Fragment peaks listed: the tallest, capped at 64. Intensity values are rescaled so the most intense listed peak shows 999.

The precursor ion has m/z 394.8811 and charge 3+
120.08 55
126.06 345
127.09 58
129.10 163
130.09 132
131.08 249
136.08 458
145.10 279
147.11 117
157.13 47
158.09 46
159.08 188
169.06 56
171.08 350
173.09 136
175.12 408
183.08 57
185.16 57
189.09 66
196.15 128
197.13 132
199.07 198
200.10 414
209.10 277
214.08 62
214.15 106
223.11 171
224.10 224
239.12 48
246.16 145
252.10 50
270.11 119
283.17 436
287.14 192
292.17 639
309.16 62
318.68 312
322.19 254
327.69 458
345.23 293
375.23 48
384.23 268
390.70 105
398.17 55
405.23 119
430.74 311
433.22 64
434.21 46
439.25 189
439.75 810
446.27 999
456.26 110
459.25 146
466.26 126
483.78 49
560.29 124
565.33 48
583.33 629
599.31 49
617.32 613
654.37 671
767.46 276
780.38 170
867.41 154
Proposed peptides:
1. ESAQIAHTVAR - high, 99%
Elemental formula: C49H83N17O17
Theoretical neutral mass: 1181.6153 Da
Mass error: +5.2 ppm
Bonds covered: 8 of 10
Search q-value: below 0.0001
Neutral mass: 1181.621 Da
Ion assignments: 175.12 [y1 +R], 246.16 [y2 +A], 345.23 [y3 +V], 446.27 [y4 +T], 583.33 [y5 +H], 292.17 [y5²⁺], 654.37 [y6 +A], 327.69 [y6²⁺], 767.46 [y7 +I], 384.23 [y7²⁺], 483.78 [y9²⁺ +AQ], 158.09 [y1-NH3], 283.17 [y5-H2O²⁺], 318.68 [y6-H2O²⁺], 375.23 [y7-H2O²⁺], 439.25 [y8-H2O²⁺], 439.75 [y8-NH3²⁺], 199.07 [b2-H2O], 270.11 [b3-H2O], 398.17 [b4-H2O], 189.09 [a2], 131.08 [internal-SA-CO], 159.08 [internal-SA], 200.10 [internal-AQ], 209.10 [internal-AH], 239.12 [internal-HT], 287.14 [internal-SAQ], 322.19 [internal-IAH]

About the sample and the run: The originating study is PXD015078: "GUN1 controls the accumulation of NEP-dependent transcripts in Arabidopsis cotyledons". The sample was taken from Arabidopsis thaliana. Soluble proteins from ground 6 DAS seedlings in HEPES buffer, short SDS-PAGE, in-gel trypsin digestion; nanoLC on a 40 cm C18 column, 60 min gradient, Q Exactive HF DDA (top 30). Experimental condition: strain: Col-0; genotype: wild type; material: seedlings (cotyledons); treatment: lincomycin; time: 6 days after sowing; extract: soluble protein fraction. Enzyme: trypsin.